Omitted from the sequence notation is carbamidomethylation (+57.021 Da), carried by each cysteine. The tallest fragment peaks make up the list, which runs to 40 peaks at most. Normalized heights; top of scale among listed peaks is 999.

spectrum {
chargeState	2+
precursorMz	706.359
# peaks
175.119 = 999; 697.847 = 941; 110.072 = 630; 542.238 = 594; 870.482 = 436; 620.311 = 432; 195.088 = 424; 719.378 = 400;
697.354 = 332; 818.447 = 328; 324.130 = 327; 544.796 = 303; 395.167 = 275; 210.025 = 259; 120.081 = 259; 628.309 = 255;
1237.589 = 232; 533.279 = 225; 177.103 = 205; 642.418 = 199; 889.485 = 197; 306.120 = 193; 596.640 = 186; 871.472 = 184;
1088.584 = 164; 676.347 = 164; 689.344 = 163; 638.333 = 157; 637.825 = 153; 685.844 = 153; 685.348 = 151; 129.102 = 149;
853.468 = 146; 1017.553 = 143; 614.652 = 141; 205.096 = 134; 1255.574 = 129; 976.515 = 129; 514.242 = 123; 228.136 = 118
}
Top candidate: HGEAFPAEEIRR
How sure: secure
Runners-up: none found
Modifications: none | Formula: C61H94N20O19 | Calculated monoisotopic mass: 1410.7004 Da | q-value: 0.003 | Source protein: Cell division protein ZapA (C7S16_2571, A0AAW9D5I8) | Residues: 74-85 | Taxon: Burkholderia thailandensis | Neutral mass: 1410.703 Da | Order not fixed by the main ion series: P6-R11
Fragment ions: Imm-H = 110.072, Imm-F = 120.081, y1 = 175.119, b2 = 195.088, b3-18 = 306.120, b3 = 324.130, b4 = 395.167, a5 = 514.242, b5 = 542.238, y9(2+) = 544.796, y11(2+) = 637.825, precursor-18(2+) = 697.354, precursor-17(2+) = 697.847, y7 = 870.482, y8 = 1017.553, y9 = 1088.584, b11 = 1237.589

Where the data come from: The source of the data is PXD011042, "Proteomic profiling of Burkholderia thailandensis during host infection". Organisms in this study: Homo sapiens and Burkholderia thailandensis. Sample conditions: extract: total lysate (input); fraction: gel band 10. Digest: trypsin. Instrument for these spectra: Q Exactive.